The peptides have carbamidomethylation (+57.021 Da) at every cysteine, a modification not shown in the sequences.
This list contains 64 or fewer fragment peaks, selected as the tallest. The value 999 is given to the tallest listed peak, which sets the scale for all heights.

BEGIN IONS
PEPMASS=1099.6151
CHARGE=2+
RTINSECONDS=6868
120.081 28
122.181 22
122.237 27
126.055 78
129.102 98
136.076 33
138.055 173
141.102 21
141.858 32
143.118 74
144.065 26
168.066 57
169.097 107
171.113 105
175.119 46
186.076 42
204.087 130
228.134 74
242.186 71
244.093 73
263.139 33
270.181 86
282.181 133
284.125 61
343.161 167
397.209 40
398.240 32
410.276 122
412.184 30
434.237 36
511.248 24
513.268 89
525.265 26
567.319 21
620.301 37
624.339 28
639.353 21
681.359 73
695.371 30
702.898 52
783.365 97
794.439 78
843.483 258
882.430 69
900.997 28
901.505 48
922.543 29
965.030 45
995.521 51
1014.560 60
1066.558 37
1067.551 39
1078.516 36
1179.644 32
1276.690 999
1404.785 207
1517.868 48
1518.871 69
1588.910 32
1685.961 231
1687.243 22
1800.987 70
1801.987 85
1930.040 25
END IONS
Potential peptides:
1. AVVQDPALKPLALVYGEATSR - 0.99
Modifications: none
Precursor error: +2.3 ppm
Intensity explained: 81%
Cleavages seen: 16 of 20
Protein match: Carbonic anhydrase 2 (CA2, P00921)
Precursor neutral mass: 2197.216 Da
Order not fixed by the main ion series: A1-V2, G16-E17, A18-S20
Fragment ions:
136.076 → imm Y
141.102 → internal PA-CO
143.118 → a2
169.097 → internal PA
171.113 → b2
175.119 → y1
228.134 → internal VQ
242.186 → a3
244.093 → internal QD
263.139 → internal VY
270.181 → b3
282.181 → internal PAL
284.125 → internal DPA
343.161 → internal VQD
397.209 → internal DPAL
398.240 → b4
410.276 → internal PALK
412.184 → internal QDPA
434.237 → y4
513.268 → b5
525.265 → y10-NH3 2+
620.301 → y6
681.359 → b7
702.898 → y13 2+
783.365 → y7
794.439 → b8
843.483 → y16 2+
882.430 → y8
900.997 → y17 2+
901.505 → y17 2+ isotope
922.543 → b9
965.030 → y18 2+
995.521 → y9
1014.560 → y19 2+
1066.558 → y10
1179.644 → y11
1276.690 → y12
1404.785 → y13
1517.868 → y14
1518.871 → y14 isotope
1588.910 → y15
1685.961 → y16
1800.987 → y17
1801.987 → y17 isotope

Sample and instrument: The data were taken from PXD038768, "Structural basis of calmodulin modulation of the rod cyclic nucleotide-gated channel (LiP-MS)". The biological source of the sample is Bos taurus. Experimental condition: material: rod outer segment membranes. The digesting enzyme was trypsin. The fragmentation method was HCD, and the measurements were made on Orbitrap Exploris 480.